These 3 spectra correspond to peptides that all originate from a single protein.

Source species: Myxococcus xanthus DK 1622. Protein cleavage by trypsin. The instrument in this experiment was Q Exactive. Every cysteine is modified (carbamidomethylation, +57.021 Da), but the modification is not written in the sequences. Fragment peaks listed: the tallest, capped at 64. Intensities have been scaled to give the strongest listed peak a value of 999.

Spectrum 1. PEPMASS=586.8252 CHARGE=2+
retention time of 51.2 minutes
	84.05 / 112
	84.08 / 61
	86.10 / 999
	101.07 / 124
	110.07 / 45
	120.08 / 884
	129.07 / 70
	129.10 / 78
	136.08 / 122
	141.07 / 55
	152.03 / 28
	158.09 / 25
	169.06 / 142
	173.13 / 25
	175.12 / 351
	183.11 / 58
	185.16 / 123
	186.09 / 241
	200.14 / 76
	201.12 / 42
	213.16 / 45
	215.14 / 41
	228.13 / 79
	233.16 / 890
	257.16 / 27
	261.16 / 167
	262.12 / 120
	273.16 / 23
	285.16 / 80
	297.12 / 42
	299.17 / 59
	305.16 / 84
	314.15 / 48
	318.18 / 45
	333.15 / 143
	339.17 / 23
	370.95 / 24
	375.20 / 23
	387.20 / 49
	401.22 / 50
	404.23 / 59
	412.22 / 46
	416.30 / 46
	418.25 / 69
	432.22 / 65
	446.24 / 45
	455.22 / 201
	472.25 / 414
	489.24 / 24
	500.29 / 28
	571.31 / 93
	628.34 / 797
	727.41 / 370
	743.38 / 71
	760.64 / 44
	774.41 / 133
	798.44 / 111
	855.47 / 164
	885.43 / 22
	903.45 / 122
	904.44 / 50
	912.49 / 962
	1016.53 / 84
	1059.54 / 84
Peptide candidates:
  LFGGAVGVPAER (prob. 99%)
Peaks accounted for: {"84.05": "immonium E-H2O", "86.10": "immonium L/I", "101.07": "internal GA-CO", "120.08": "immonium F", "129.07": "internal GA", "158.09": "y1-NH3", "175.12": "y1", "186.09": "internal GGA", "228.13": "internal GAV", "233.16": "a2", "261.16": "b2", "262.12": "internal FGG", "285.16": "internal GGAV", "318.18": "b3", "333.15": "internal FGGA", "375.20": "b4", "418.25": "a5", "446.24": "b5", "455.22": "y4-NH3", "472.25": "y4", "571.31": "y5", "628.34": "y6", "727.41": "y7", "798.44": "b9", "855.47": "y9", "912.49": "y10"}

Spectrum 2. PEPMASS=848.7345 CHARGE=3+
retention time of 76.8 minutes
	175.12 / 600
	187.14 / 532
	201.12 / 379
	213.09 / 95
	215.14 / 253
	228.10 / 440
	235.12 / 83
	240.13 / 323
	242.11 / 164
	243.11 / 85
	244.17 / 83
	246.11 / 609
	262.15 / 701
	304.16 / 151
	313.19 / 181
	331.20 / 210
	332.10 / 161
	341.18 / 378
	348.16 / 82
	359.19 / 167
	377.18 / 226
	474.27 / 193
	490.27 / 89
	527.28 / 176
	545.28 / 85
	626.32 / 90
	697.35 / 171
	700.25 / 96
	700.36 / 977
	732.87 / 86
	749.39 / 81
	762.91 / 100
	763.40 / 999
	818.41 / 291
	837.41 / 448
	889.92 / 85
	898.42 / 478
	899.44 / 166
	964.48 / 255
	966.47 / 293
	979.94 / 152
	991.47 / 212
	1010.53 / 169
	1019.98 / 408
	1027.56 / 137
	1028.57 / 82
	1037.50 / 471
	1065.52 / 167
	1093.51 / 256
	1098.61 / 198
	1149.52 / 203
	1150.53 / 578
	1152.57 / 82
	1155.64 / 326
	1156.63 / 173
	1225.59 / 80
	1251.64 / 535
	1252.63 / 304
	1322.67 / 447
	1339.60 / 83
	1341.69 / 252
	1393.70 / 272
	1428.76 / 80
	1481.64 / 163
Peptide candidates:
  TGSLFGWCGNAAATLAEHPEAVER (prob. 99%)
Peaks accounted for: {"175.12": "y1", "187.14": "internal TL-CO", "201.12": "internal SL", "215.14": "internal TL", "228.10": "b3-H2O", "235.12": "internal HP", "243.11": "internal GNA", "246.11": "b3", "304.16": "y2", "331.20": "a4", "332.10": "internal CGN", "341.18": "b4-H2O", "359.19": "b4", "474.27": "y4", "545.28": "b6-H2O", "626.32": "y11++", "697.35": "y13++", "700.36": "y6", "732.87": "y14++", "818.41": "y16++", "837.41": "y7", "889.92": "y17-NH3++", "898.42": "y17++", "966.47": "y8", "991.47": "y18++", "1019.98": "y19++", "1037.50": "y9", "1093.51": "y20++", "1251.64": "y11", "1322.67": "y12", "1393.70": "y13"}

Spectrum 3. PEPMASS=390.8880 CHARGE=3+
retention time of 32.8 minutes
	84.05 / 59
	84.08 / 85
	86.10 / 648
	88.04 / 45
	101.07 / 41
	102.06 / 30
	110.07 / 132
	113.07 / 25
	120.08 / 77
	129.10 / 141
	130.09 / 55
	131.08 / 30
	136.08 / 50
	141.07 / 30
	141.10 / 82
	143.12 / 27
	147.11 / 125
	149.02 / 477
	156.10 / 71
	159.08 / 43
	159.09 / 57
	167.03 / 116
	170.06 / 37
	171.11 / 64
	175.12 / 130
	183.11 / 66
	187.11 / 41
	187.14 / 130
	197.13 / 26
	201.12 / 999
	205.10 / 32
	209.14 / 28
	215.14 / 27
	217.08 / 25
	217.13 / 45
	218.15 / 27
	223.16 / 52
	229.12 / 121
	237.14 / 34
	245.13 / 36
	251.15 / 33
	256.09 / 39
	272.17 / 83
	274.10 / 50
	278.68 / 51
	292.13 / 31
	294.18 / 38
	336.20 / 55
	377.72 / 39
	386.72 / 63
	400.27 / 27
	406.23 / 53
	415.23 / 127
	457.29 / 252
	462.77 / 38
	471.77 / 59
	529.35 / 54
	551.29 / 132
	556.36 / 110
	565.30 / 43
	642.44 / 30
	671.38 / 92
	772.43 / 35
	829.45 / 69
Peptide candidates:
  DILGTDVGKPR (prob. 99%)
Peaks accounted for: {"84.08": "immonium K-NH3", "86.10": "immonium L/I", "88.04": "a1", "131.08": "internal GT-CO", "141.07": "internal GT-H2O", "143.12": "internal LG-CO", "159.08": "internal GT", "171.11": "internal LG", "175.12": "y1", "201.12": "a2", "217.08": "internal TD", "229.12": "b2", "256.09": "internal GTD-H2O", "272.17": "y2", "274.10": "internal GTD", "278.68": "y5++", "336.20": "y6++", "377.72": "y7-H2O++", "386.72": "y7++", "400.27": "y3", "406.23": "y8-H2O++", "415.23": "y8++", "457.29": "y4", "462.77": "y9-H2O++", "471.77": "y9++", "556.36": "y5", "671.38": "y6", "772.43": "y7", "829.45": "y8"}

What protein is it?
Polyprenyl synthase family protein (MXAN_3678, Q1D658).

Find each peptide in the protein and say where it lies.
LFGGAVGVPAER (59-70), TGSLFGWCGNAAATLAEHPEAVER (175-198), DILGTDVGKPR (218-228).

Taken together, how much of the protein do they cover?
Covered residues: 47/332 (14%).